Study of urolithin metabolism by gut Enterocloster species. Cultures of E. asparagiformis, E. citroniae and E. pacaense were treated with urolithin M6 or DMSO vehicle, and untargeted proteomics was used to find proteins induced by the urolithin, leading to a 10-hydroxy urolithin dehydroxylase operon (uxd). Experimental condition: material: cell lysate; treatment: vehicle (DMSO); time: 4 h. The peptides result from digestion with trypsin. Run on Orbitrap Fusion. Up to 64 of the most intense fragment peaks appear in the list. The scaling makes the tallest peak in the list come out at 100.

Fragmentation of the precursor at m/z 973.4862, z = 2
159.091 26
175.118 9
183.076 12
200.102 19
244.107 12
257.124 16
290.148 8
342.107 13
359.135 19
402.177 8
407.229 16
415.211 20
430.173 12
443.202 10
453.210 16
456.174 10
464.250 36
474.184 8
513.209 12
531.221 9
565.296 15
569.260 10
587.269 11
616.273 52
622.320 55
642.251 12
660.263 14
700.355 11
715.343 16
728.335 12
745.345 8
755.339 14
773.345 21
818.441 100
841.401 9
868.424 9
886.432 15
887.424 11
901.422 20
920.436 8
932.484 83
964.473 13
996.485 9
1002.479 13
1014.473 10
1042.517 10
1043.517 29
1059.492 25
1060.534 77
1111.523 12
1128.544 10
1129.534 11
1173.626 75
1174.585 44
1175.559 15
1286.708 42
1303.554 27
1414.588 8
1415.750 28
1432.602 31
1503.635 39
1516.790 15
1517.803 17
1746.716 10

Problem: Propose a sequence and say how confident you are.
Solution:
- WGDATELLQNPVGTGPYK - near certain, 98%

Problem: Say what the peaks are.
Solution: y8 at 818.441, y9 at 932.484, y10 at 1060.534, y11 at 1173.626, y6 at 622.320, y12 at 1286.708, y4 at 464.250, y10-NH3 at 1043.517, y13 at 1415.750, imm(W) at 159.091, b7 at 773.345, b3 at 359.135, y14 iso1 at 1517.803, y3 at 407.229, b8 at 886.432, y14 at 1516.790, y5 at 565.296, b7-H2O at 755.339, b6 at 660.263, precursor-H2O++ at 964.473, b2 at 244.107, b5-H2O at 513.209, b6-H2O at 642.251, b4 at 430.173, b10 at 1128.544, b8-H2O at 868.424, b5 at 531.221, b9-H2O at 996.485, a4 at 402.177

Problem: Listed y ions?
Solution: y3, y4, y5, y6, y8, y9, y10, y11, y12, y13 and y14.

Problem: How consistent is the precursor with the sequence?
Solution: The theoretical value, m/z 973.4863, yields a relative error of -0.2 ppm.